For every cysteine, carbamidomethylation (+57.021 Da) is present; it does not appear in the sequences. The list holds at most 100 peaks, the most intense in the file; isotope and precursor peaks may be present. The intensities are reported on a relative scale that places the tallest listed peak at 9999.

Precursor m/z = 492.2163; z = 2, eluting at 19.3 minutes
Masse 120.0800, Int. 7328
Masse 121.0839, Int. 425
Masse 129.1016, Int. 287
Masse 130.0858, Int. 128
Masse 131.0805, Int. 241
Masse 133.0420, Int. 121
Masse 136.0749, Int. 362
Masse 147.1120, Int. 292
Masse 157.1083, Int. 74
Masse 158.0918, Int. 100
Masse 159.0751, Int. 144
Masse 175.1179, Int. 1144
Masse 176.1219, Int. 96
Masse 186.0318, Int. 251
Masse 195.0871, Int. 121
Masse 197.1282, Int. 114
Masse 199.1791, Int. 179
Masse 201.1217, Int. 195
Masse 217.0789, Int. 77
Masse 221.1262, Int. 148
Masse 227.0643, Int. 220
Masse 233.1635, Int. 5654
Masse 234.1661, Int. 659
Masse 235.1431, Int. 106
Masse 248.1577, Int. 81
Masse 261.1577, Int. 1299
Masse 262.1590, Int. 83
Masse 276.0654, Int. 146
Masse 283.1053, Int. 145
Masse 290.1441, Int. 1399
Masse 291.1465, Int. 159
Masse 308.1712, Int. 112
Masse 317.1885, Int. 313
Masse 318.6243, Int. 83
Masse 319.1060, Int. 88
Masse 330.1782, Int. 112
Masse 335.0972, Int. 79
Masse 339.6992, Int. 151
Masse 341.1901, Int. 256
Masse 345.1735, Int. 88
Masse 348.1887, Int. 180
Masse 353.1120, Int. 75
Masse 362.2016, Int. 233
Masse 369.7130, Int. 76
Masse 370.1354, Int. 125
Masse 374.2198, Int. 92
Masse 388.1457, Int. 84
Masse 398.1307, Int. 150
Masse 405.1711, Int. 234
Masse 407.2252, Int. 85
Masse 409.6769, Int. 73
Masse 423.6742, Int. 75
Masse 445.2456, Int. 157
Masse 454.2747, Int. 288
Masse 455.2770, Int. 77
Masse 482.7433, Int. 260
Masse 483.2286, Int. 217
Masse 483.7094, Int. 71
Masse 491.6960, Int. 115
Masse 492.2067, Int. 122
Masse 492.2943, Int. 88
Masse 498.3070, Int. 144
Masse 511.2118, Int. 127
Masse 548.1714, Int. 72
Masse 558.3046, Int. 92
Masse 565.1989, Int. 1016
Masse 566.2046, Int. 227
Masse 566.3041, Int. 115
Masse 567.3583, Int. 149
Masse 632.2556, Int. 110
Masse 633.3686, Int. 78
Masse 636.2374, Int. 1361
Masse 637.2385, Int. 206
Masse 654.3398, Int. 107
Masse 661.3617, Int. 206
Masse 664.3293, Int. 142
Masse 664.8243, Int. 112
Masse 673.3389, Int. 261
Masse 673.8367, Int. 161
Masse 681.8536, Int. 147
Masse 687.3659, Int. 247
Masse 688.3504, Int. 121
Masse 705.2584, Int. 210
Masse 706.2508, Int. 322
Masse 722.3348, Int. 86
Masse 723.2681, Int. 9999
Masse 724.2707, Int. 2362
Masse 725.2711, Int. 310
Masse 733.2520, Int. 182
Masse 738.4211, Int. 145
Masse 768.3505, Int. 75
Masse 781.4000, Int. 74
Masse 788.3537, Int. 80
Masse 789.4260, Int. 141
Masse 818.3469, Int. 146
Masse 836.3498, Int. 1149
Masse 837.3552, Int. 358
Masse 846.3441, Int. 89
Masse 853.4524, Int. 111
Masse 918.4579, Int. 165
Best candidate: FLSACDDR (prob. 99%)
Mods: only the fixed ones; Chemical formula: C40H62N12O15S; Cleavages seen: 7 of 7; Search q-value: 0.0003; Protein's organism: Caenorhabditis elegans; Neutral mass: 982.418 Da
Identified fragments: immonium F (120.0800) | immonium F 13C (121.0839) | int. SA-CO (131.0805) | immonium C(cam) (133.0420) | y1-H2O (157.1083) | y1-NH3 (158.0918) | int. SA (159.0751) | y1 (175.1179) | y1 13C (176.1219) | int. LS (201.1217) | a2 (233.1635) | a2 13C (234.1661) | b2 (261.1577) | b2 13C (262.1590) | int. CD (276.0654) | y4++ (283.1053) | y2 (290.1441) | y2 13C (291.1465) | y5++ (318.6243) | int. SAC (319.1060) | b3-H2O (330.1782) | b3 (348.1887) | y3-NH3 (388.1457) | y3 (405.1711) | y7-H2O++ (409.6769) | y4-NH3 (548.1714) | y4 (565.1989) | y4 13C (566.2046) | y5 (636.2374) | y5 13C (637.2385) | y6-H2O (705.2584) | y6 (723.2681) | y6 13C (724.2707) | y6 13C2 (725.2711) | y7-H2O (818.3469) | y7 (836.3498) | y7 13C (837.3552)

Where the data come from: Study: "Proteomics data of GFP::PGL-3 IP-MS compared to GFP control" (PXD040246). Sampled organism(s): Caenorhabditis elegans. Experimental condition: material: embryos; treatment: heat stress (26 °C); extract: GFP-Trap immunoprecipitation. Digestion of the proteins employed trypsin. Recorded with HCD fragmentation (instrument: Orbitrap Exploris 480).